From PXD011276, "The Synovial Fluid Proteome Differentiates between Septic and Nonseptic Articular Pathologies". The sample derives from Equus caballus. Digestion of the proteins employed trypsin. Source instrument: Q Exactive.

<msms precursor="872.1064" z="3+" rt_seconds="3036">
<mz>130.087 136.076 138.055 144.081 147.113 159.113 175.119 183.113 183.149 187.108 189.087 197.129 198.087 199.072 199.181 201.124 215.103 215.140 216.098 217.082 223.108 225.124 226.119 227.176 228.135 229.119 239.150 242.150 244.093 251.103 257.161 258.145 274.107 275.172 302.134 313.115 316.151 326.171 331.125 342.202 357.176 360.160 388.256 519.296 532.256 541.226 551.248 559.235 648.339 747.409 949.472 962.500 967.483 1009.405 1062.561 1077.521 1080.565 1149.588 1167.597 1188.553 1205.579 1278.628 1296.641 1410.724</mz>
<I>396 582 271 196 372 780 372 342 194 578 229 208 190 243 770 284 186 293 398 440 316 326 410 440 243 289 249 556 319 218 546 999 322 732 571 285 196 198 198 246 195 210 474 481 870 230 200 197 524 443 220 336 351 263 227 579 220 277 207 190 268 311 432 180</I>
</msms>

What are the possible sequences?
LLDLSHSNSLSELQDSQVEMIQK 0.99

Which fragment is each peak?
[(130.087, "y(1)-NH3"), (147.113, "y(1)"), (183.113, "LS-H2O internal"), (189.087, "SE-CO internal"), (198.087, "SQ-H2O internal"), (199.072, "SE-H2O internal"), (199.181, "a(2)"), (201.124, "LS internal"), (216.098, "SQ internal"), (217.082, "SE internal"), (227.176, "b(2)"), (228.135, "QV internal"), (229.119, "LD internal"), (242.150, "LQ internal"), (244.093, "QD internal"), (257.161, "y(2)-H2O"), (258.145, "y(2)-NH3"), (275.172, "y(2)"), (313.115, "QDS-H2O internal"), (316.151, "DLS internal"), (331.125, "QDS internal"), (342.202, "b(3)"), (357.176, "LQD internal"), (360.160, "VEM internal"), (388.256, "y(3)"), (519.296, "y(4)"), (648.339, "y(5)"), (747.409, "y(6)"), (949.472, "b(9)-H2O"), (962.500, "y(8)"), (967.483, "b(9)"), (1062.561, "b(10)-H2O"), (1077.521, "y(9)"), (1080.565, "b(10)"), (1149.588, "b(11)-H2O"), (1167.597, "b(11)"), (1188.553, "y(10)-NH3"), (1205.579, "y(10)"), (1278.628, "b(12)-H2O"), (1296.641, "b(12)")]

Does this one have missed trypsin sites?
No missed cleavages.

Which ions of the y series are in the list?
y1, y2, y3, y4, y5, y6, y8, y9 and y10.

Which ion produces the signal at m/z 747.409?
m/z 747.409 is identified as y(6), representing the last 6 residues (VEMIQK), charge 1+.

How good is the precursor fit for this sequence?
Expected m/z 872.1058; deviation +0.7 ppm.